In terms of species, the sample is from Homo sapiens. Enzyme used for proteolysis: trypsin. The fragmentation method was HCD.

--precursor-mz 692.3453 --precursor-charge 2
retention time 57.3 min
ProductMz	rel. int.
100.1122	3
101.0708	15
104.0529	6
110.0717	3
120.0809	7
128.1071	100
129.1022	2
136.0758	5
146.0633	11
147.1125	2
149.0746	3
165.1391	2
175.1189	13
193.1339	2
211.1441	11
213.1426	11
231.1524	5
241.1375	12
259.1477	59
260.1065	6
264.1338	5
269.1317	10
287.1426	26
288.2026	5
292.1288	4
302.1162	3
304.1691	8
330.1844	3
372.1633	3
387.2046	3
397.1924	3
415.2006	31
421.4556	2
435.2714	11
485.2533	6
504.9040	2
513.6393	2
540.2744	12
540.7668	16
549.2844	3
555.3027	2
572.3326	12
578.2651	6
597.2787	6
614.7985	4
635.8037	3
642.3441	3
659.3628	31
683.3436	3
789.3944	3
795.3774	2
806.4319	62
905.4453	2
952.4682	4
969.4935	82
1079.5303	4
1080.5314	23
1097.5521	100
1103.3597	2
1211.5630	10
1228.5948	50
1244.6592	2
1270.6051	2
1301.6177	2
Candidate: (ac)-IMQYFSHFIR
Confidence: near certain
Other candidates: none
Modifications: acetylation on the N-terminus | Mass error: -3.2 ppm | Intensity explained: 87% | Bond coverage: 9 of 9 | Source protein: Thyroglobulin (TG, P01266) | Location: 2655-2664
Annotated peaks: y8 = 1097.5521, a1 = 128.1071, y7 = 969.4935, y6 = 806.4319, a2 = 259.1477, y9 = 1228.5948, b3 = 415.2006, y5 = 659.3628, b2 = 287.1426, y8-NH3 = 1080.5314, y8-NH3^2 = 540.7668, immonium Q = 101.0708, y1 = 175.1189, y4 = 572.3326, y8-H2O^2 = 540.2744, y3 = 435.2714, b2-H2O = 269.1317, y9-NH3 = 1211.5630, immonium F = 120.0809, y7^2 = 485.2533, b4 = 578.2651, immonium M = 104.0529, internal-MQ = 260.1065, internal-QY-CO = 264.1338, immonium Y = 136.0758, y2 = 288.2026, y9^2 = 614.7985, internal-QY = 292.1288, y7-NH3 = 952.4682, immonium H = 110.0717, y5^2 = 330.1844, b3-H2O = 397.1924, a3 = 387.2046, y8^2 = 549.2844, parent-H2O^2 = 683.3436, y4-NH3 = 555.3027